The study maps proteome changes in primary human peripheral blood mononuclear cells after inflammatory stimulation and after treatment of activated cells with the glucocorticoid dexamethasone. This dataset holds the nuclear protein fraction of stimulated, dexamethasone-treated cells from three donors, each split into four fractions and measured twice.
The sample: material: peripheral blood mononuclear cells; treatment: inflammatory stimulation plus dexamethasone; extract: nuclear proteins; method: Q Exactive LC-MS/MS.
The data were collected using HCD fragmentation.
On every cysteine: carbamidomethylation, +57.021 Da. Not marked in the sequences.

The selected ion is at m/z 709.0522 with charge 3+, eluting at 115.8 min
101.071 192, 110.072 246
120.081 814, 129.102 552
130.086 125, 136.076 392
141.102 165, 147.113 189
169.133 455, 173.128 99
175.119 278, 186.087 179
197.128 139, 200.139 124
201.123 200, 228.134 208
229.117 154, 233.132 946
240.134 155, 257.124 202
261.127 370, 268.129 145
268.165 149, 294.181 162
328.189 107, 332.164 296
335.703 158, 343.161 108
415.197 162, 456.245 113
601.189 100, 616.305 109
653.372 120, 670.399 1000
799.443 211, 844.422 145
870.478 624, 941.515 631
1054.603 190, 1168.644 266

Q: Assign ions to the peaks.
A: y6 (670.399); a2 (233.132); y9 (941.515); y8 (870.478); b2 (261.127); b3 (332.164); y11 (1168.644); y7 (799.443); internal QV (228.134); internal AGQ (257.124); internal LD-CO (201.123); imm(Q) (101.071); y10 (1054.603); internal GQ (186.087); y6 2+ (335.703); internal LD (229.117); b3-CH4SO (268.165); b8 (844.422); b2-CH4SO (197.128); internal QV-CO (200.139); y6-NH3 (653.372); internal QVLD (456.245); b6 (616.305); internal DIN (343.161); internal VLD (328.189)

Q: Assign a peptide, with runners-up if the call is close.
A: M(ox)IAGQVLDINLAAEPKVNRG
Estimated confidence: almost certain, 99%

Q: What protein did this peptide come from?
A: Heterogeneous nuclear ribonucleoproteins C1/C2 (HNRNPC, P07910), residues 74 to 93.

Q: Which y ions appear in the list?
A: y6, y7, y8, y9, y10 and y11.